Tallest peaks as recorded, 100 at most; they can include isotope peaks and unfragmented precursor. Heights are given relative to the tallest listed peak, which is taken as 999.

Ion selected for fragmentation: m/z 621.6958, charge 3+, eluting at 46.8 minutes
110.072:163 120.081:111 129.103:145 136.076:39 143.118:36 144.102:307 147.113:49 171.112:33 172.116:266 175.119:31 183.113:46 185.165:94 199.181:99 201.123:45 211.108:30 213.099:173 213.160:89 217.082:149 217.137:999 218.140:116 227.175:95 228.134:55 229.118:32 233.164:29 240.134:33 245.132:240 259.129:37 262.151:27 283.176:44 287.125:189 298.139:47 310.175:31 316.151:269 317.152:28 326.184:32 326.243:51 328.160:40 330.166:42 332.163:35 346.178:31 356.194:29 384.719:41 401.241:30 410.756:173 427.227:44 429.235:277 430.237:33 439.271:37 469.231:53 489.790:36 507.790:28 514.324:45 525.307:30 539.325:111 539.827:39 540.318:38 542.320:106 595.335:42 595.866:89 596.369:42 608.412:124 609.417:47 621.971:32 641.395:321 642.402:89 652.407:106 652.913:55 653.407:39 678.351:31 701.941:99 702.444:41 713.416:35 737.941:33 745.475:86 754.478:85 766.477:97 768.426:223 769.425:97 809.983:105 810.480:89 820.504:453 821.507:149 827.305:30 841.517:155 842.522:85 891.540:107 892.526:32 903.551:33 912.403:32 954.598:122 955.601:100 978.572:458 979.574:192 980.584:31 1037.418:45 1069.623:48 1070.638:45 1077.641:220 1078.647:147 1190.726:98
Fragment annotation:
- 110.072: imm(H)
- 183.113: int. LS-H2O
- 185.165: int. VL-CO
- 199.181: int. LL-CO
- 201.123: int. LS
- 211.108: int. EV-H2O
- 213.099: y(2)
- 213.160: int. VL
- 217.082: int. SE
- 217.137: a(2)
- 218.140: a(2) isotope
- 227.175: int. LL
- 229.118: int. EV
- 245.132: b(2)
- 283.176: int. PGK
- 298.139: int. SEV-H2O
- 316.151: int. SEV
- 317.152: int. SEV isotope
- 326.184: y(3)
- 326.243: int. VLL
- 330.166: int. LSE
- 332.163: b(3)
- 410.756: y(8)++
- 429.235: int. LSEV
- 430.237: int. LSEV isotope
- 439.271: y(4)
- 489.790: y(10)++
- 539.325: y(11)++
- 539.827: y(11)++ isotope
- 595.866: y(12)++
- 596.369: y(12)++ isotope
- 608.412: int. PGKVIL
- 609.417: int. PGKVIL isotope
- 652.407: y(13)++
- 652.913: y(13)++ isotope
- 701.941: y(14)++
- 702.444: y(14)++ isotope
- 768.426: b(7)-H2O
- 769.425: b(7)-H2O isotope
- 809.983: y(16)++
- 810.480: y(16)++ isotope
- 820.504: y(8)
- 821.507: y(8) isotope
- 891.540: y(9)
- 978.572: y(10)
- 979.574: y(10) isotope
- 980.584: y(10) 2nd isotope
- 1077.641: y(11)
- 1078.647: y(11) isotope
- 1190.726: y(12)
Possible peptides:
1) MLSEVLLVSAPGKVILHG 99%
Molecular formula: C85H147N21O23S
Calculated monoisotopic mass: 1862.0699 Da
Precursor error: -2.3 ppm
Share of listed intensity explained: 65%
Backbone bonds with an ion: 12 of 17
From protein: Mevalonate kinase (MVK, Q03426)
Location: 1-18
Precursor neutral mass: 1862.066 Da
Order not shown by the fragments: M1-L2, P11-V14, H17-G18

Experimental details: Sample: Homo sapiens. Fragmentation was done with HCD.